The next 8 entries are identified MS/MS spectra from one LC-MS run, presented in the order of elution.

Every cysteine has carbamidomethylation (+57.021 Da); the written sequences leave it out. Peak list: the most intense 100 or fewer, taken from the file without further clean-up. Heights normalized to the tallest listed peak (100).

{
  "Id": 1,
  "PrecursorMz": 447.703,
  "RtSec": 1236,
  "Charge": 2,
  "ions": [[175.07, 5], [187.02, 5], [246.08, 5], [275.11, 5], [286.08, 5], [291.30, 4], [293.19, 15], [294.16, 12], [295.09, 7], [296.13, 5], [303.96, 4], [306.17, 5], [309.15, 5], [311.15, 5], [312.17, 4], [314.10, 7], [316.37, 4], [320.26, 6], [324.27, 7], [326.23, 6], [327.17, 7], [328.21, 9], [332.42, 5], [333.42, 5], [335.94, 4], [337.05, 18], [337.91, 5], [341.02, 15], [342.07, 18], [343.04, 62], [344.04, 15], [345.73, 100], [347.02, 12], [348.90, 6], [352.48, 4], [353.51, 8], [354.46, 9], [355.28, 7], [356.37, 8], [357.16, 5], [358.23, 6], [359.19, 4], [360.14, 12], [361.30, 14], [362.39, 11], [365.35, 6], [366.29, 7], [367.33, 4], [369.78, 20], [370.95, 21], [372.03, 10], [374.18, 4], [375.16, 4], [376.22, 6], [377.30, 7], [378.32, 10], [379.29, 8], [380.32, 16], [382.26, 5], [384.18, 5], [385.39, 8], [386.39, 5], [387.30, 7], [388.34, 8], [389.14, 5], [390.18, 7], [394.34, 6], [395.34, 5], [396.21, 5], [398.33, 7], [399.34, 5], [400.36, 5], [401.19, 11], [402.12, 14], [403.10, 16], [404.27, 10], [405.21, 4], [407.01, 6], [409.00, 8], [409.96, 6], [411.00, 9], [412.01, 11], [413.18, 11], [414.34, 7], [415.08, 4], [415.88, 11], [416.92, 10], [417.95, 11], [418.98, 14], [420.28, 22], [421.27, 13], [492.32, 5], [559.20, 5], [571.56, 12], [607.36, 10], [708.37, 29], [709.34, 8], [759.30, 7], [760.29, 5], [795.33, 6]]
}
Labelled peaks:
m/z 175.07: y1
m/z 246.08: y2
m/z 377.30: y3
m/z 492.32: y4
m/z 607.36: y5
m/z 708.37: y6
m/z 795.33: y7
m/z 187.02: b2
m/z 403.10: b4
m/z 360.14: y3-NH3
m/z 345.73: y6-H2O++
m/z 709.34: y6 13C
Likeliest peptide: VSTDDMAR (99%)
Matched intensity: 21% | Protein: T-complex protein 1 subunit eta (TCDM_00106, V5C2S4)

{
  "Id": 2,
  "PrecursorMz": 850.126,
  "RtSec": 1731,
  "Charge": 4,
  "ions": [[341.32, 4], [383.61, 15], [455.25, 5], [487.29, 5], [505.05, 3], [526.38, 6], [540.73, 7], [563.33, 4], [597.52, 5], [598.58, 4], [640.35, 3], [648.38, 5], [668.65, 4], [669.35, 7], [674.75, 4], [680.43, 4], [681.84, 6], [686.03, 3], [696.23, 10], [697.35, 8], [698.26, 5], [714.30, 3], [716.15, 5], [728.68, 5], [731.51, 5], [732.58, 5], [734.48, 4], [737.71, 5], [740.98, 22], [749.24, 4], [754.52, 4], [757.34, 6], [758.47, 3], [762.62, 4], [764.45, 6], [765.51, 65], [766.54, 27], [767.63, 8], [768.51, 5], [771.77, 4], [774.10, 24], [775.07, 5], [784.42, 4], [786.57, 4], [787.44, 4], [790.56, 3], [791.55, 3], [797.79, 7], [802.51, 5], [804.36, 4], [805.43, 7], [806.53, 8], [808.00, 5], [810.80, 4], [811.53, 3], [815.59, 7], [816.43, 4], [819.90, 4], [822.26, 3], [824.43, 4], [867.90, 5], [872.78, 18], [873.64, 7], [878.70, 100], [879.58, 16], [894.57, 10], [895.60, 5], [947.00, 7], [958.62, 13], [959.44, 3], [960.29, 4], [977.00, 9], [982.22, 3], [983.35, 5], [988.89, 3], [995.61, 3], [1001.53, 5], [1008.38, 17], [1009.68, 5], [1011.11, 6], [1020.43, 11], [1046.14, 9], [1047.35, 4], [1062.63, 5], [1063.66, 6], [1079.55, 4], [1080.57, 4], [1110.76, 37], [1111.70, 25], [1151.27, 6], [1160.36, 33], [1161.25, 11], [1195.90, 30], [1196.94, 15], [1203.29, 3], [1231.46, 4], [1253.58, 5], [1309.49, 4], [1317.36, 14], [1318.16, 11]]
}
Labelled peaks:
m/z 455.25: y5
m/z 526.38: y6
m/z 597.52: y7
m/z 765.51: y9
m/z 383.61: y9++
m/z 894.57: y10
m/z 1008.38: y11
m/z 1079.55: y12
m/z 1046.14: b19++
m/z 1110.76: b20++
m/z 1160.36: b21++
m/z 774.10: b21+++
m/z 1195.90: b22++
m/z 1317.36: b24++
m/z 878.70: b24+++
m/z 766.54: y9 13C
m/z 895.60: y10 13C
Likeliest peptide: ETQREEDDCGGTERPSAGDEVANEPAAAGGPPK (90%)
Matched intensity: 45%

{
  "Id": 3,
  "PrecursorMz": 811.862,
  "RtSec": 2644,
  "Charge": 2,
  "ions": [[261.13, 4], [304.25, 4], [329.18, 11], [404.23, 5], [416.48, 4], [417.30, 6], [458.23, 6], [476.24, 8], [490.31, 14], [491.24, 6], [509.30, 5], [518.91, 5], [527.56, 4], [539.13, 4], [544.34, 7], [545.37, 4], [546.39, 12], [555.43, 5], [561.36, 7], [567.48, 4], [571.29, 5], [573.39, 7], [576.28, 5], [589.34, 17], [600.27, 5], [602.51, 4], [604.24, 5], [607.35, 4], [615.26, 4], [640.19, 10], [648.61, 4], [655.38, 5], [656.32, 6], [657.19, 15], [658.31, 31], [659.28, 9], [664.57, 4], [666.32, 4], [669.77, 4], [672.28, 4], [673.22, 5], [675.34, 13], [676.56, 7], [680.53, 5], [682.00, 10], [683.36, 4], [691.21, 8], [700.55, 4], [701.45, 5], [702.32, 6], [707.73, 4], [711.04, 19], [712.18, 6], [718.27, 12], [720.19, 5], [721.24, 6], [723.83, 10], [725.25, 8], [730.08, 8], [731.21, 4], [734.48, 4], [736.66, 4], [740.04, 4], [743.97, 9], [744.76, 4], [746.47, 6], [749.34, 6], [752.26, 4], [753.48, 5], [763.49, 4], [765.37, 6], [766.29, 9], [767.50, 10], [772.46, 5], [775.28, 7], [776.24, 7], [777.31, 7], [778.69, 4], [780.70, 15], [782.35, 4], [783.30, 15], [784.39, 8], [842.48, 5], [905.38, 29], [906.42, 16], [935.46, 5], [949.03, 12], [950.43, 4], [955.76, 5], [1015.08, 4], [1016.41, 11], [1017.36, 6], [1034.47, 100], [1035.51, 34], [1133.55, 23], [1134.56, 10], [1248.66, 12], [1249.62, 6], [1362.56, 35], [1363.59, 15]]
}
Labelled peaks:
m/z 304.25: y2
m/z 417.30: y3
m/z 546.39: y4
m/z 675.34: y5
m/z 905.38: y7
m/z 1034.47: y8
m/z 1133.55: y9
m/z 1248.66: y10
m/z 1362.56: y11
m/z 682.00: y11++
m/z 261.13: b2
m/z 490.31: b4
m/z 589.34: b5
m/z 718.27: b6
m/z 658.31: y5-NH3
m/z 772.46: y6-H2O
m/z 1016.41: y8-H2O
m/z 571.29: b5-H2O
m/z 701.45: b6-NH3
m/z 561.36: a5
m/z 491.24: b4 13C
m/z 659.28: y5-NH3 13C
m/z 906.42: y7 13C
m/z 1035.51: y8 13C
m/z 1134.56: y9 13C
m/z 1249.62: y10 13C
m/z 1363.59: y11 13C
Likeliest peptide: FINDVEDDEELER (99%)
Matched intensity: 50% | Protein: Phosphatidylinositol 4-phosphate 5-kinase (TCDM_08783, V5BBF6)

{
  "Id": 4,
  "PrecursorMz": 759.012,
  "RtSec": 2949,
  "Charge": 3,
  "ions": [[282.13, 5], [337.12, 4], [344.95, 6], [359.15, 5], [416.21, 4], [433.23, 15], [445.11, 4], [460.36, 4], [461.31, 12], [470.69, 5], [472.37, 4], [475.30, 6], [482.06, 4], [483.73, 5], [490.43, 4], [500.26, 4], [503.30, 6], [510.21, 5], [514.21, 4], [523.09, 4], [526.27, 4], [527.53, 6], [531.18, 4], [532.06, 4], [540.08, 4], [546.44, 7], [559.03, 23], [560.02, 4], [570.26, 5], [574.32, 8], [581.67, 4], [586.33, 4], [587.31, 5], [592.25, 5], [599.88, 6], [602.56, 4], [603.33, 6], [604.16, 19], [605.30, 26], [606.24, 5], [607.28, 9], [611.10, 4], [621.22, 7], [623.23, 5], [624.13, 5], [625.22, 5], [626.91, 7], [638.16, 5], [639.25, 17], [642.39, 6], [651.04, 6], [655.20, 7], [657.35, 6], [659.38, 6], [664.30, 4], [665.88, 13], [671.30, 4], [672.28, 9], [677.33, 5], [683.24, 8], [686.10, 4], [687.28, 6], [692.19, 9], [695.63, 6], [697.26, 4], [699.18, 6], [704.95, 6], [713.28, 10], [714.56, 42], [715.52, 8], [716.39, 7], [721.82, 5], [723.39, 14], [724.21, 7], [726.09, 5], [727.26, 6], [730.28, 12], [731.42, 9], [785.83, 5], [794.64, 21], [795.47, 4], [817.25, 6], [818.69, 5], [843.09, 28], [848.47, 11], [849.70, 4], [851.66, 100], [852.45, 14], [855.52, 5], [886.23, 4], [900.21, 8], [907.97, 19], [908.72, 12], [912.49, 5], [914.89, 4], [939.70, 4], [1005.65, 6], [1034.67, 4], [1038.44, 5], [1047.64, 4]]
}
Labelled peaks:
m/z 475.30: y3
m/z 559.03: y9++
m/z 665.88: y11++
m/z 714.56: y12++
m/z 794.64: y13++
m/z 851.66: y14++
m/z 907.97: y15++
m/z 461.31: b4
m/z 574.32: b5
m/z 848.47: b7
m/z 433.23: a4
Likeliest peptide: [Gln->pyro-Glu]-QADYINCPVDGPFKPDHYR (99%)
Matched intensity: 32% | Protein: Adenosylhomocysteinase (TCDM_07587, V5B9M2)

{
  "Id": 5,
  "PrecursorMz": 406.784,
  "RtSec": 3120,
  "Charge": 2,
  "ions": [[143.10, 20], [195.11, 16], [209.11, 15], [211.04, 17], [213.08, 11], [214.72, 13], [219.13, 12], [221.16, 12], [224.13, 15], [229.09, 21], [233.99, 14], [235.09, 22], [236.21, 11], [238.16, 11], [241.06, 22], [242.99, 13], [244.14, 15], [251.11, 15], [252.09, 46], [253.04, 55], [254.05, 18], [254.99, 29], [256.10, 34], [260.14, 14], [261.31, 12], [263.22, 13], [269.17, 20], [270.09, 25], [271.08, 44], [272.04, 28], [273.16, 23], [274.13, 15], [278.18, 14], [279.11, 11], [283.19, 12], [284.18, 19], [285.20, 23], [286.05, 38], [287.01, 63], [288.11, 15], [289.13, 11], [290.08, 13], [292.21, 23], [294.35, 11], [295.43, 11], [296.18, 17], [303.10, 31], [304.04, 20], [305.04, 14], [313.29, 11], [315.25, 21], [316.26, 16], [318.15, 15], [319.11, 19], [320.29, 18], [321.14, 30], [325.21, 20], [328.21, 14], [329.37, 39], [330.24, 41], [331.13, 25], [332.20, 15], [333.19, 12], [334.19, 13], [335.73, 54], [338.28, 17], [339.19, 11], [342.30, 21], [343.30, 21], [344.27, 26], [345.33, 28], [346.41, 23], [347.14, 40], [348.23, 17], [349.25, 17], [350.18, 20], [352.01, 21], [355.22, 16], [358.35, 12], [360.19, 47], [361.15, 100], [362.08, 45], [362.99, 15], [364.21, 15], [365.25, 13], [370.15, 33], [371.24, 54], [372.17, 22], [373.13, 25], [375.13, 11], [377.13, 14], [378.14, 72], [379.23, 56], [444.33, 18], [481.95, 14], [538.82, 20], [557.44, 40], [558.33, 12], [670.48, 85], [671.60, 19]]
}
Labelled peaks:
m/z 260.14: y2
m/z 444.33: y4
m/z 557.44: y5
m/z 670.48: y6
m/z 335.73: y6++
m/z 371.24: y7++
m/z 143.10: b2
m/z 256.10: b3
m/z 238.16: b3-H2O
m/z 558.33: y5 13C
m/z 671.60: y6 13C
Likeliest peptide: AALLALIK (90%)
Matched intensity: 15% | Protein: Carnitine/choline acetyltransferase (TCDM_04302, V5BH74)

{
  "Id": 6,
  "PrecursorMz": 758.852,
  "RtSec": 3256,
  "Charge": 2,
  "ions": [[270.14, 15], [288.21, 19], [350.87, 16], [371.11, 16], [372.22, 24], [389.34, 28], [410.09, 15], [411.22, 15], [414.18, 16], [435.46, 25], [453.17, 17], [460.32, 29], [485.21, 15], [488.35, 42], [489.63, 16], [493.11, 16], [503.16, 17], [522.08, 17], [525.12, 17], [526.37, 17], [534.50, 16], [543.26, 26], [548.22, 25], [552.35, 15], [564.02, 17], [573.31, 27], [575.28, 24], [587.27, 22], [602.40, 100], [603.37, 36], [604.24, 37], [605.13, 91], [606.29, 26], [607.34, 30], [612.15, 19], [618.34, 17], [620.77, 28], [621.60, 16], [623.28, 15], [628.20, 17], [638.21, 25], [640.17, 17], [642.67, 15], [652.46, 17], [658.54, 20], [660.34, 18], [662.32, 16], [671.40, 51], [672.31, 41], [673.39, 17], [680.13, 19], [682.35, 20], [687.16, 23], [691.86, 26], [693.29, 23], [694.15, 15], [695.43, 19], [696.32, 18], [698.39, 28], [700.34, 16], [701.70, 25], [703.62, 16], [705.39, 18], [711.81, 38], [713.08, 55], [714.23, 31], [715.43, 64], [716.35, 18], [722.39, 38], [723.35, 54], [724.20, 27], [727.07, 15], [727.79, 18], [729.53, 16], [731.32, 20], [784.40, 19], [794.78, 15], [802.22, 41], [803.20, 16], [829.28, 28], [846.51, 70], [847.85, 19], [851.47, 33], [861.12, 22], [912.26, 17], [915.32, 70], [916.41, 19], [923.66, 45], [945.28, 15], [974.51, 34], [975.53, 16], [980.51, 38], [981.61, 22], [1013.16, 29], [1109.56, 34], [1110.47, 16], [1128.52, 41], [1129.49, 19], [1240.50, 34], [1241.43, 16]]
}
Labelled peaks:
m/z 288.21: y2
m/z 460.32: y4
m/z 607.34: y5
m/z 722.39: y6
m/z 851.47: y7
m/z 980.51: y8
m/z 1109.56: y9
m/z 1240.50: y10
m/z 620.77: y10++
m/z 705.39: y6-NH3
m/z 981.61: y8 13C
m/z 1110.47: y9 13C
m/z 1241.43: y10 13C
Likeliest peptide: LYMEEEDFTALR (85%)
Matched intensity: 14% | Protein: Clathrin heavy chain (TCDM_03193, V5BJW2)

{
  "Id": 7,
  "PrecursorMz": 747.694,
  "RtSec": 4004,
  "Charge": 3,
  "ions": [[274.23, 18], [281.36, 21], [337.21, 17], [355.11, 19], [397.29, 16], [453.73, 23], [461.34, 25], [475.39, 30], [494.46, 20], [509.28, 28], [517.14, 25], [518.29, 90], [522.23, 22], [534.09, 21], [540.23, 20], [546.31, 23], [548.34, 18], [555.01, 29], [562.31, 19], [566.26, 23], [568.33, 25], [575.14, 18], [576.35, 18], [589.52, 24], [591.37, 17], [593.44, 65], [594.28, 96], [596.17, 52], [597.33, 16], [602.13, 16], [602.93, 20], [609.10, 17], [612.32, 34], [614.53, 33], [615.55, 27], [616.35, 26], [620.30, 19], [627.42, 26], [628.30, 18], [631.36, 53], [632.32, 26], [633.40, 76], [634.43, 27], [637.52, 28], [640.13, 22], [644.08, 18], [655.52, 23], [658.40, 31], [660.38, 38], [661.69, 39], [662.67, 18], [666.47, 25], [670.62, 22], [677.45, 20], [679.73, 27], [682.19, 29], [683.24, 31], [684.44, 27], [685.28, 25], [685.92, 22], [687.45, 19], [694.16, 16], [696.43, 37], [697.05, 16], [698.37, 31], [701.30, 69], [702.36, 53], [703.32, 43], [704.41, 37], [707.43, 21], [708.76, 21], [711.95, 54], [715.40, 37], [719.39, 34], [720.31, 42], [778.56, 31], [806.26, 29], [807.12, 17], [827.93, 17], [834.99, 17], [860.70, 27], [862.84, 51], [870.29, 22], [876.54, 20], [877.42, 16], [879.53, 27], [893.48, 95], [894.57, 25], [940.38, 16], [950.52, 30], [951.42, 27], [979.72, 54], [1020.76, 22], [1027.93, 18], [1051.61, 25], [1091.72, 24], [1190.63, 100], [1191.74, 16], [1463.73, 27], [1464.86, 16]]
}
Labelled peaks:
m/z 518.29: y4
m/z 631.36: y5
m/z 778.56: y6
m/z 893.48: y7
m/z 1051.61: y9
m/z 697.05: y12++
m/z 979.72: y17++
m/z 720.31: b7
m/z 546.31: b10++
m/z 1190.63: b11
m/z 596.17: b11++
m/z 1463.73: b14
m/z 862.84: b16++
m/z 950.52: a9
m/z 894.57: y7 13C
m/z 1191.74: b11 13C
m/z 1464.86: b14 13C
Likeliest peptide: GILGYTDEELVSADFINDNR (99%)
Matched intensity: 25%

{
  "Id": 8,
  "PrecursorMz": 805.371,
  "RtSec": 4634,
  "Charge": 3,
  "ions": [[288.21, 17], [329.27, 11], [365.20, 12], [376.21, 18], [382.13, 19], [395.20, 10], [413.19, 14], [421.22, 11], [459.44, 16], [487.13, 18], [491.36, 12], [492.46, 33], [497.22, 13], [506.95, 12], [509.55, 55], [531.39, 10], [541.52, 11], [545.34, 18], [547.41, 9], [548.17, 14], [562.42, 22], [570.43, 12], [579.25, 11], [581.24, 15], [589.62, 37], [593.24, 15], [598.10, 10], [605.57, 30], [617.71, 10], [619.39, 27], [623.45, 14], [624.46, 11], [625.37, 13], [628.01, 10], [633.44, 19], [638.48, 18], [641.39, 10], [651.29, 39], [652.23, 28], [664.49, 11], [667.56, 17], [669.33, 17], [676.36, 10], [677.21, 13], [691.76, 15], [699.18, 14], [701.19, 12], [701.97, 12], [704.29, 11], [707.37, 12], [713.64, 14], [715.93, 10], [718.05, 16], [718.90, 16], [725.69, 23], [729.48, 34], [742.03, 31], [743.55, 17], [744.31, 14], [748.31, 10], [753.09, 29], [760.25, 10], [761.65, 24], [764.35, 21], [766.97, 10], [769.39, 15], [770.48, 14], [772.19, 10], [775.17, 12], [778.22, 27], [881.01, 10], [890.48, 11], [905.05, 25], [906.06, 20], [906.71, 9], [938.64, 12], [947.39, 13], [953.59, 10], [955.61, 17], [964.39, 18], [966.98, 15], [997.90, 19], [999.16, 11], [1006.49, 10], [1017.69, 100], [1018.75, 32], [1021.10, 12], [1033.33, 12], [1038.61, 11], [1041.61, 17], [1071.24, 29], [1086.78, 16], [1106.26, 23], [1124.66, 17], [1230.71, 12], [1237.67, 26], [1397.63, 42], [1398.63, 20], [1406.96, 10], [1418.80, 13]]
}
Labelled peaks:
m/z 492.46: y4
m/z 605.57: y5
m/z 1017.69: y8
m/z 509.55: y8++
m/z 589.62: y9++
m/z 905.05: y14++
m/z 491.36: b4
m/z 1124.66: b9
m/z 1237.67: b10
m/z 619.39: b10++
m/z 1397.63: b11
m/z 1071.24: b17++
m/z 1018.75: y8 13C
m/z 1398.63: b11 13C
Likeliest peptide: VFIMDNCEDLCPEWLAFVR (90%)
Matched intensity: 27%

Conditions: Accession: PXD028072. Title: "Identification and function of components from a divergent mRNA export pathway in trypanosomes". This one is from Trypanosoma cruzi Dm28c. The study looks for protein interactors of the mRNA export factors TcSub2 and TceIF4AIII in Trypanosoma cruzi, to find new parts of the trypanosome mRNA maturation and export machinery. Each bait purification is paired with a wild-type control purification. Sample conditions: strain: Dm28c; genotype: wild type. The digest was prepared with trypsin. Instrument for these spectra: LTQ Orbitrap XL ETD. MS2 resolution: low (0.5 m/z tolerance).